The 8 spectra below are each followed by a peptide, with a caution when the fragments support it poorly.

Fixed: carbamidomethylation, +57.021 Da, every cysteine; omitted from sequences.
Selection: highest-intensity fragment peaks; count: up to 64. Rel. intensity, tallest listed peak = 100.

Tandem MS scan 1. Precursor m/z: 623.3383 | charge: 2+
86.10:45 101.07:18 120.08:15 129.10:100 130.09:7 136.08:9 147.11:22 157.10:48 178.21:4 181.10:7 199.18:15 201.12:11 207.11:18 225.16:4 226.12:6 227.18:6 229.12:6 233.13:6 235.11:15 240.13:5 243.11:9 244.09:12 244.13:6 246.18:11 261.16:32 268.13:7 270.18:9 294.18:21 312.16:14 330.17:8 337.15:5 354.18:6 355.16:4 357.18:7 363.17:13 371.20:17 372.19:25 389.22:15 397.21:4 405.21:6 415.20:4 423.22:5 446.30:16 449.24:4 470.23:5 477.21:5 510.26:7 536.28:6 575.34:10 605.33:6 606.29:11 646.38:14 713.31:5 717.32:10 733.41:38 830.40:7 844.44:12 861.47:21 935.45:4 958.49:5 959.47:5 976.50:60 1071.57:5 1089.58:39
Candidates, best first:
- [Acetyl]-ILDQSAESIVK with an M+1 precursor (90%)
Peak identities:
86.10 45 L/I immonium
101.07 18 Q immonium
120.08 15 ?
129.10 100 y1-H2O
130.09 7 y1-NH3
136.08 9 ?
147.11 22 y1
157.10 48 ?
178.21 4 ?
181.10 7 ?
199.18 15 ?
201.12 11 ?
207.11 18 ?
225.16 4 ?
226.12 6 ?
227.18 6 ?
229.12 6 ?
233.13 6 ?
235.11 15 ?
240.13 5 ?
243.11 9 ?
244.09 12 ?
244.13 6 ?
246.18 11 y2
261.16 32 ?
268.13 7 ?
270.18 9 ?
294.18 21 ?
312.16 14 ESI-H2O internal
330.17 8 ESI internal
337.15 5 ?
354.18 6 ?
355.16 4 ?
357.18 7 LDQ internal
363.17 13 ?
371.20 17 ?
372.19 25 ?
389.22 15 ?
397.21 4 ?
405.21 6 ?
415.20 4 ?
423.22 5 ?
446.30 16 y4
449.24 4 ?
470.23 5 ?
477.21 5 ?
510.26 7 ?
536.28 6 y10-H2O++
575.34 10 y5
605.33 6 ?
606.29 11 ?
646.38 14 y6
713.31 5 ?
717.32 10 ?
733.41 38 y7
830.40 7 ?
844.44 12 y8-NH3
861.47 21 y8
935.45 4 ?
958.49 5 y9-H2O
959.47 5 y9-NH3
976.50 60 y9
1071.57 5 y10-H2O
1089.58 39 y10

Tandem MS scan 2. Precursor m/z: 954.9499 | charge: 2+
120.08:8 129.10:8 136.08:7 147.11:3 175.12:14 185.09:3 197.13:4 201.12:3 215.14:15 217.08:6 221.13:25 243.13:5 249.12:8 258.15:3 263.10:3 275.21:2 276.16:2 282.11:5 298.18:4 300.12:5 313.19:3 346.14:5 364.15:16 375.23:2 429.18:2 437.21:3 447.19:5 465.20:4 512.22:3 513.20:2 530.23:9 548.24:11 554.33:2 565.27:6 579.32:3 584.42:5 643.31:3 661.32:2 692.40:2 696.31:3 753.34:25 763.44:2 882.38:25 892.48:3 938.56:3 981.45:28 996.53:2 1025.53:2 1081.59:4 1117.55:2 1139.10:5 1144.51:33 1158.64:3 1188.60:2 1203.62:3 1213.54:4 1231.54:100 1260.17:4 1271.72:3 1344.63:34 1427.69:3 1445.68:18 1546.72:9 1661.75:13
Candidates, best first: no reliable match

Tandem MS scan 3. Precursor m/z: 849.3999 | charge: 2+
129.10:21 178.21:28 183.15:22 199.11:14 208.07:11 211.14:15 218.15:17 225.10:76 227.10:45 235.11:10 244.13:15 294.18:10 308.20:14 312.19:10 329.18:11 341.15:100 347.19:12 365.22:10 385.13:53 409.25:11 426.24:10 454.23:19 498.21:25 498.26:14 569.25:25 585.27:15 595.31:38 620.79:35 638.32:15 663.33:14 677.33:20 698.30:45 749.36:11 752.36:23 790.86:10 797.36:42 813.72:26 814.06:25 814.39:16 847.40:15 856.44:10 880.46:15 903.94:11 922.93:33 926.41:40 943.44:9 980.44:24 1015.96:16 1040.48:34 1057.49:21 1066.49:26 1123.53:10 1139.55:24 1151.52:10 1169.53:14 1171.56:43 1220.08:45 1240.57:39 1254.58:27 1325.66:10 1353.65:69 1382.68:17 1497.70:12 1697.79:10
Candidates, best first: unassigned

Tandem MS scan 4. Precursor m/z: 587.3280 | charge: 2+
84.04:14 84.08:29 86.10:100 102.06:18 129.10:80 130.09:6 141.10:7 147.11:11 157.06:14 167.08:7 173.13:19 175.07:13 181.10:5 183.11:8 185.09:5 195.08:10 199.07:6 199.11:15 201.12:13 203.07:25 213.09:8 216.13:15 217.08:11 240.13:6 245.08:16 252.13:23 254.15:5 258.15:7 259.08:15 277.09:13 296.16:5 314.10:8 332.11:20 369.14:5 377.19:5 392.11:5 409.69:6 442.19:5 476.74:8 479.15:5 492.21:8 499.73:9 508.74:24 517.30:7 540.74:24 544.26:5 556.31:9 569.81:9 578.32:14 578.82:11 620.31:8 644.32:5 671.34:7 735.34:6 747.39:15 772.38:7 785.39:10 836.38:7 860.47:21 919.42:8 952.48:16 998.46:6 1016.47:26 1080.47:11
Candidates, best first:
- NKAIEN[Deamidated]IDKK (98%)
Peak identities:
84.04 14 E-H2O immonium
84.08 29 K-NH3 immonium
86.10 100 L/I immonium
102.06 18 E immonium
129.10 80 y1-H2O
130.09 6 y1-NH3
141.10 7 ?
147.11 11 y1
157.06 14 ?
167.08 7 ?
173.13 19 ?
175.07 13 ?
181.10 5 ?
183.11 8 ?
185.09 5 ?
195.08 10 ?
199.07 6 ?
199.11 15 ?
201.12 13 ?
203.07 25 ?
213.09 8 ?
216.13 15 ?
217.08 11 ?
240.13 6 ?
245.08 16 ?
252.13 23 ?
254.15 5 ?
258.15 7 ?
259.08 15 ?
277.09 13 ?
296.16 5 ?
314.10 8 ?
332.11 20 ?
369.14 5 ?
377.19 5 ?
392.11 5 ?
409.69 6 ?
442.19 5 ?
476.74 8 ?
479.15 5 ?
492.21 8 ?
499.73 9 ?
508.74 24 ?
517.30 7 ?
540.74 24 ?
544.26 5 ?
556.31 9 b5
569.81 9 ?
578.32 14 prec-H2O++
578.82 11 prec-NH3++
620.31 8 ?
644.32 5 ?
671.34 7 b6
735.34 6 ?
747.39 15 y6
772.38 7 ?
785.39 10 ?
836.38 7 ?
860.47 21 y7
919.42 8 ?
952.48 16 ?
998.46 6 ?
1016.47 26 ?
1080.47 11 ?

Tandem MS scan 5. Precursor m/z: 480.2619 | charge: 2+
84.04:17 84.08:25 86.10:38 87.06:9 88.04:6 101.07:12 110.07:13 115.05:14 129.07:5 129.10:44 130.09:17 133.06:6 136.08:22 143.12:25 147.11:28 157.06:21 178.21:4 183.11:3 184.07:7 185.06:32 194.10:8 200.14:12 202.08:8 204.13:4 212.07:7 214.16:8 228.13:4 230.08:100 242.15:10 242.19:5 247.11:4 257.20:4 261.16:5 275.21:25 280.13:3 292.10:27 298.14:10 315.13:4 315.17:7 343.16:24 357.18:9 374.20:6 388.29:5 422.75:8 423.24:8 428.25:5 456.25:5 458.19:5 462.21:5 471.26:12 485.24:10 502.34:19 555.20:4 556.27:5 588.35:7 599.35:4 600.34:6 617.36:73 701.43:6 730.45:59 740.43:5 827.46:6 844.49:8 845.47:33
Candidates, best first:
- N[Deamidated]NIDNIKK (65%)
- NN[Deamidated]IDNIKK (35%)
Positional isomers that this scan does not fully resolve.
Peak identities for the leading candidate:
84.04 17 ?
84.08 25 K-NH3 immonium
86.10 38 L/I immonium
87.06 9 N immonium
88.04 6 a1
101.07 12 ?
110.07 13 ?
115.05 14 ?
129.07 5 ?
129.10 44 y1-H2O
130.09 17 y1-NH3
133.06 6 ?
136.08 22 ?
143.12 25 ?
147.11 28 y1
157.06 21 ?
178.21 4 ?
183.11 3 ?
184.07 7 ?
185.06 32 ?
194.10 8 ?
200.14 12 NI-CO internal
202.08 8 a2
204.13 4 ?
212.07 7 b2-H2O
214.16 8 ?
228.13 4 NI internal
230.08 100 b2
242.15 10 ?
242.19 5 IK internal
247.11 4 ?
257.20 4 y2-H2O
261.16 5 ?
275.21 25 y2
280.13 3 ?
292.10 27 ?
298.14 10 ?
315.13 4 ?
315.17 7 a3
343.16 24 b3
357.18 9 ?
374.20 6 ?
388.29 5 y3
422.75 8 y7++
423.24 8 ?
428.25 5 ?
456.25 5 IDNI internal
458.19 5 b4
462.21 5 ?
471.26 12 prec-H2O++
485.24 10 ?
502.34 19 y4
555.20 4 b5-NH3
556.27 5 ?
588.35 7 ?
599.35 4 y5-H2O
600.34 6 y5-NH3
617.36 73 y5
701.43 6 ?
730.45 59 y6
740.43 5 ?
827.46 6 y7-NH3
844.49 8 y7
845.47 33 ?

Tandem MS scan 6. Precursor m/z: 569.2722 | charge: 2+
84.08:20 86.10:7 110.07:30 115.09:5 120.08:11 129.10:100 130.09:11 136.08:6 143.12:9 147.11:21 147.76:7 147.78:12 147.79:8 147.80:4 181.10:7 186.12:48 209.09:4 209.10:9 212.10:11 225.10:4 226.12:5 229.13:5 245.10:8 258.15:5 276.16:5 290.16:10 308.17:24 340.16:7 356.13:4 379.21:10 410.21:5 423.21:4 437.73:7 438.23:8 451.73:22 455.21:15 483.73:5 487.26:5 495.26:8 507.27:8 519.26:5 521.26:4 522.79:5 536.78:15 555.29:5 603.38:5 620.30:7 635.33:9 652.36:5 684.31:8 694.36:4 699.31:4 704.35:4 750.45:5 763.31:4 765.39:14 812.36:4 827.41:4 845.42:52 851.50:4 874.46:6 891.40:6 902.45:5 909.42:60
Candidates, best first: no reliable match

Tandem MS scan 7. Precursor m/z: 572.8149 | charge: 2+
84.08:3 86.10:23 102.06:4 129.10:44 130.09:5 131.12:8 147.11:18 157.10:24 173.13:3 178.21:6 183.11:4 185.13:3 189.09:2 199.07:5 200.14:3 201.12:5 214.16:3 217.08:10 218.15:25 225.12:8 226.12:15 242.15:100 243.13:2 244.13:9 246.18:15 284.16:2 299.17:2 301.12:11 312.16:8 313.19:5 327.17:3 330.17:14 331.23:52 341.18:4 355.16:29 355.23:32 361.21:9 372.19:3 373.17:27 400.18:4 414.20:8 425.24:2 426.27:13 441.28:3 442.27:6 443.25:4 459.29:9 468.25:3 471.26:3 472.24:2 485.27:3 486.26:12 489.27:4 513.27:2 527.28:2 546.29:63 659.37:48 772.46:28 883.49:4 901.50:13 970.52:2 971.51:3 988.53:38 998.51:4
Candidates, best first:
- [Acetyl]-LSELLGQDVK with an M+1 precursor (90%)
Peak identities:
84.08 3 K-NH3 immonium
86.10 23 L/I immonium
102.06 4 E immonium
129.10 44 y1-H2O
130.09 5 y1-NH3
131.12 8 ?
147.11 18 y1
157.10 24 ?
173.13 3 ?
178.21 6 ?
183.11 4 ?
185.13 3 ?
189.09 2 ?
199.07 5 ?
200.14 3 ?
201.12 5 ?
214.16 3 ?
217.08 10 ?
218.15 25 ?
225.12 8 b2-H2O
226.12 15 ?
242.15 100 ?
243.13 2 b2
244.13 9 ?
246.18 15 y2
284.16 2 ?
299.17 2 LGQ internal
301.12 11 GQD internal
312.16 8 SEL-H2O internal
313.19 5 ?
327.17 3 ?
330.17 14 SEL internal
331.23 52 ?
341.18 4 ?
355.16 29 ?
355.23 32 ?
361.21 9 y3
372.19 3 ?
373.17 27 ?
400.18 4 GQDV internal
414.20 8 LGQD internal
425.24 2 ?
426.27 13 ?
441.28 3 ?
442.27 6 ?
443.25 4 SELL internal
459.29 9 ?
468.25 3 ?
471.26 3 y4-H2O
472.24 2 y4-NH3
485.27 3 ?
486.26 12 y9-NH3++
489.27 4 y4
513.27 2 ?
527.28 2 ?
546.29 63 y5
659.37 48 y6
772.46 28 y7
883.49 4 y8-H2O
901.50 13 y8
970.52 2 y9-H2O
971.51 3 y9-NH3
988.53 38 y9
998.51 4 ?

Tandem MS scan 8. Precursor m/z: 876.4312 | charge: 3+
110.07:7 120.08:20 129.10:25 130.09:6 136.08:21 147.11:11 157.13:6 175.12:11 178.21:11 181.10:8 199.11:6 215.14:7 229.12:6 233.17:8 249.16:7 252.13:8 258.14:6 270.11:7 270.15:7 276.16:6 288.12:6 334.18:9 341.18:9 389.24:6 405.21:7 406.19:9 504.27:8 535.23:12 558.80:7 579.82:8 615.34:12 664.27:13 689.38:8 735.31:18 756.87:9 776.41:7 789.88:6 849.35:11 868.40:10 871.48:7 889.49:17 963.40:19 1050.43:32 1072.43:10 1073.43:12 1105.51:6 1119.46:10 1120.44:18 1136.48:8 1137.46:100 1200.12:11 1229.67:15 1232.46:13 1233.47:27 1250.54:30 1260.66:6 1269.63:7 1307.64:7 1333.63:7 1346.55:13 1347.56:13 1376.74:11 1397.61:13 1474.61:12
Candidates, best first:
- IFKHYSIPTAAFISSNNAEECAR with an M+1 precursor (99%)
Peak identities:
110.07 7 H immonium
120.08 20 F immonium
129.10 25 ?
130.09 6 ?
136.08 21 Y immonium
147.11 11 ?
157.13 6 ?
175.12 11 y1
178.21 11 ?
181.10 8 PT-H2O internal
199.11 6 PT internal
215.14 7 ?
229.12 6 ?
233.17 8 a2
249.16 7 ?
252.13 8 PTA-H2O internal
258.14 6 ?
270.11 7 ?
270.15 7 PTA internal
276.16 6 ?
288.12 6 ?
334.18 9 ?
341.18 9 PTAA internal
389.24 6 ?
405.21 7 ?
406.19 9 y3
504.27 8 ?
535.23 12 y4
558.80 7 ?
579.82 8 b10++
615.34 12 b11++
664.27 13 y5
689.38 8 b5
735.31 18 y6
756.87 9 ?
776.41 7 b6
789.88 6 ?
849.35 11 y7
868.40 10 ?
871.48 7 b7-H2O
889.49 17 b7
963.40 19 y8
1050.43 32 y9
1072.43 10 ?
1073.43 12 ?
1105.51 6 ?
1119.46 10 y10-H2O
1120.44 18 y10-NH3
1136.48 8 ?
1137.46 100 y10
1200.12 11 ?
1229.67 15 b11
1232.46 13 ?
1233.47 27 ?
1250.54 30 y11
1260.66 6 ?
1269.63 7 ?
1307.64 7 ?
1333.63 7 ?
1346.55 13 ?
1347.56 13 ?
1376.74 11 b12
1397.61 13 y12
1474.61 12 ?

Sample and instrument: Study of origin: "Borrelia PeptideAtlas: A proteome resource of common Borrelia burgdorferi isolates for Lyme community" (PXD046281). The sample was prepared from Borreliella burgdorferi. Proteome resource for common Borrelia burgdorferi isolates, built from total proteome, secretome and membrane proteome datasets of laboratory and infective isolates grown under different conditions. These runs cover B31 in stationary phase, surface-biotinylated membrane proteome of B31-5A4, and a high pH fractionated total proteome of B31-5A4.